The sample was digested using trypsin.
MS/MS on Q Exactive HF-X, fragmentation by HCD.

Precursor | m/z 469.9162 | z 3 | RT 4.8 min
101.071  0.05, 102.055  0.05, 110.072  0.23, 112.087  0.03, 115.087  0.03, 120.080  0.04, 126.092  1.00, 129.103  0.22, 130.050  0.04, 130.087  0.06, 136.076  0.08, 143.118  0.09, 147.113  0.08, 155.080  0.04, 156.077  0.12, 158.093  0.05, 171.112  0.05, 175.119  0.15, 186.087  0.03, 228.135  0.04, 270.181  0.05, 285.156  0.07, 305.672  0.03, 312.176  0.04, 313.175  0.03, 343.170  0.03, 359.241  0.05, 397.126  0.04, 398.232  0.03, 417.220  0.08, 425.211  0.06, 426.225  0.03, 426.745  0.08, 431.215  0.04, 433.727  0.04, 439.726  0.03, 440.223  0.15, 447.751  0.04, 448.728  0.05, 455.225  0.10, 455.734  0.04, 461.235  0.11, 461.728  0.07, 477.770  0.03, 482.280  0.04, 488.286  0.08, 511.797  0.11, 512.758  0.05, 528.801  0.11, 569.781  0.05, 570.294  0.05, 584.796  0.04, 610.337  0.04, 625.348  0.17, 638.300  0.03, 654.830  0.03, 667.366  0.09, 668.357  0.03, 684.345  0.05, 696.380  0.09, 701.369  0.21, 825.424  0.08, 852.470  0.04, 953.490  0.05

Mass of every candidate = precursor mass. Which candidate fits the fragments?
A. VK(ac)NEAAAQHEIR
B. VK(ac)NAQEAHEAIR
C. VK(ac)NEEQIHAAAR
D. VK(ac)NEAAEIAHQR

B fits best. b and y ions matched: 5 for A, 13 for B, 5 for C and 5 for D.

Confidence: confident
Ions assigned:
| m/z | ion |
|---|---|
| 101.071 | imm Q |
| 102.055 | imm E |
| 110.072 | imm H |
| 112.087 | imm R-17 |
| 126.092 | imm K(ac)-17 |
| 143.118 | imm K(ac) |
| 158.093 | y1-17 |
| 175.119 | y1 |
| 228.135 | b4^2 |
| 270.181 | b2 |
| 313.175 | y5^2 |
| 359.241 | y3 |
| 488.286 | y4 |
| 512.758 | y9^2 |
| 569.781 | y10^2 |
| 625.348 | y5 |
| 654.830 | y11^2 |
| 696.380 | y6 |
| 825.424 | y7 |
| 953.490 | y8 |